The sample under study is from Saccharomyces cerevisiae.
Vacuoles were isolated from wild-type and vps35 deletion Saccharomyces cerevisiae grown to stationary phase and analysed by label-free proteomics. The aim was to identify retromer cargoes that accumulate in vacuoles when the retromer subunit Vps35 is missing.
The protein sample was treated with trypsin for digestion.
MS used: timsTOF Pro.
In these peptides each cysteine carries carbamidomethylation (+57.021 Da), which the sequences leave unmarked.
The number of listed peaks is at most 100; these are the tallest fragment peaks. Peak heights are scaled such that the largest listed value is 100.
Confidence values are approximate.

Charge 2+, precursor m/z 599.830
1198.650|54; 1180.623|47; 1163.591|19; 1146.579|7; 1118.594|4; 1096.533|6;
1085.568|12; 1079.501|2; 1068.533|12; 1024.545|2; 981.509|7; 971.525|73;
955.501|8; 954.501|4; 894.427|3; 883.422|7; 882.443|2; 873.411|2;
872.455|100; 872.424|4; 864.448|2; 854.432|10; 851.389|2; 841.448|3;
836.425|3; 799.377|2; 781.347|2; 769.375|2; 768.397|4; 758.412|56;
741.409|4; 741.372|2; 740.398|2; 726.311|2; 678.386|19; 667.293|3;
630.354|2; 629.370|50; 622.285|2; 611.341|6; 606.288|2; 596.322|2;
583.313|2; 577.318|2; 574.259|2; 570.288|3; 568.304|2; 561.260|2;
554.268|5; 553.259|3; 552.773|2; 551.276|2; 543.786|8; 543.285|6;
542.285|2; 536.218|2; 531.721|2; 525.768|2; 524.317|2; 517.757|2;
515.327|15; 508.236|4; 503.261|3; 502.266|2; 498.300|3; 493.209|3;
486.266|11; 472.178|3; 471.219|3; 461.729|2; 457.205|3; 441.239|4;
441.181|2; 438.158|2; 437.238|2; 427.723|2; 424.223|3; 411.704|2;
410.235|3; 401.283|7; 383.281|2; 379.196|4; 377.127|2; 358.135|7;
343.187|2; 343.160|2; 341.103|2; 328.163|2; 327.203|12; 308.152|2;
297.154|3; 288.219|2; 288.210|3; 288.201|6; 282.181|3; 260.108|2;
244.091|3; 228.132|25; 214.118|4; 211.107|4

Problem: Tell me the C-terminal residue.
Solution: That is arginine (R).

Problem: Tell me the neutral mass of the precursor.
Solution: The expression (m/z − 1.00728) × 2 evaluates to 1197.645 Da.

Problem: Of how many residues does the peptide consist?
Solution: It contains 10 residues.

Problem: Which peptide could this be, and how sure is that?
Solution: LNVNENNILR - 0.99

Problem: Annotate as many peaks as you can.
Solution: 211.107: b2-NH3, 214.118: internal NV, 228.132: b2, 244.091: internal NE, 288.201: y2, 327.203: b3, 343.160: internal VNE, 358.135: internal NEN, 401.283: y3, 424.223: b4-NH3, 427.723: y7-H2O++, 441.239: b4, 457.205: internal NVNE, 471.219: internal ENNI, 472.178: internal NENN, 486.266: y8++, 498.300: y4-NH3, 515.327: y4, 543.285: y9++, 543.786: y9++ M+1, 553.259: b5-NH3, 570.288: b5, 629.370: y5, 667.293: b6-NH3, 740.398: y6-H2O, 758.412: y6, 781.347: b7-NH3, 854.432: y7-H2O, 872.455: y7, 894.427: b8-NH3, 954.501: y8-NH3, 971.525: y8, 1024.545: b9, 1068.533: y9-NH3, 1085.568: y9, 1198.650: p

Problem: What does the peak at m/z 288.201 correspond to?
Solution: Peak at m/z 288.201, assigned y2: the last 2 residues (LR), charge 1+.

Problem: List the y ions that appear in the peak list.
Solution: y2, y3, y4, y5, y6, y7, y8 and y9.

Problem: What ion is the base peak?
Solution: m/z 872.455 is assigned as y7, that is, the last 7 residues (NENNILR), charge 1+.

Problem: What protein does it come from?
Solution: Nucleoporin NIC96 (NIC96, P34077), residues 200 to 209.